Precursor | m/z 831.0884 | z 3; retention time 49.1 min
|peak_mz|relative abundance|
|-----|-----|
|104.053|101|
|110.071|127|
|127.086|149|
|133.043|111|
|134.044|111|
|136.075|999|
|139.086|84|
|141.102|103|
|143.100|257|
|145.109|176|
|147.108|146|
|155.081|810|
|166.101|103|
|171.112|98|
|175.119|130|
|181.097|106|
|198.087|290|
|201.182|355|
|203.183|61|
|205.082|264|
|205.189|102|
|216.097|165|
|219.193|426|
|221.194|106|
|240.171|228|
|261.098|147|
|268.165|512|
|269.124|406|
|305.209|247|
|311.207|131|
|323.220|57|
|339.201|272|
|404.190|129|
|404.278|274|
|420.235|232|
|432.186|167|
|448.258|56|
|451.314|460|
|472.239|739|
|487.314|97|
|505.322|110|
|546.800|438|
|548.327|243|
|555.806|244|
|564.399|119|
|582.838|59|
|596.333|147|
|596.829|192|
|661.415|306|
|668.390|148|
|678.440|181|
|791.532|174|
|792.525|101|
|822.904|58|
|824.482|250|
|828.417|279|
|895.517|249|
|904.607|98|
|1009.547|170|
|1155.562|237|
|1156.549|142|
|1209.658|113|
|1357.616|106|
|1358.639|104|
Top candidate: [iTRAQ8plex]-KDLYANTVLSGGTTMYPGIAD
Confidence in the match: possible
Alternative assignments: K[iTRAQ8plex]DLYANTVLSGGTTMYPGIAD (unlikely)
Localization is not certain.
Precursor neutral mass: 2490.243 Da
Peak labels (best match):
y1+ +D 134.04
y2+ +A 205.08
y5+ +PGI 472.24
b2+ +[iTRAQ8plex]-KD 548.33
b3+ +L 661.42
b4+ +Y 824.48
b5+ +A 895.52
b5++ 448.26
b6+ +N 1009.55
b7++ +T 555.81
b8+ +V 1209.66
b7-H2O++ 546.80
b8-H2O++ 596.33
b8-NH3++ 596.83
int(GGT-H2O) 198.09
int(GGT) 216.10
int(PGI) 268.17
int(PGIA) 339.20
imm. M 104.05
imm. Y 136.08
tag ion 305.21

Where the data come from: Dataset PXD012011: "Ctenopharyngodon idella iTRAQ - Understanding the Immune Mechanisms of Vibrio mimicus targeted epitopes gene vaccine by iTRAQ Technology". The sample was taken from Ctenopharyngodon idella. The digestion used trypsin. The instrument used was Q Exactive.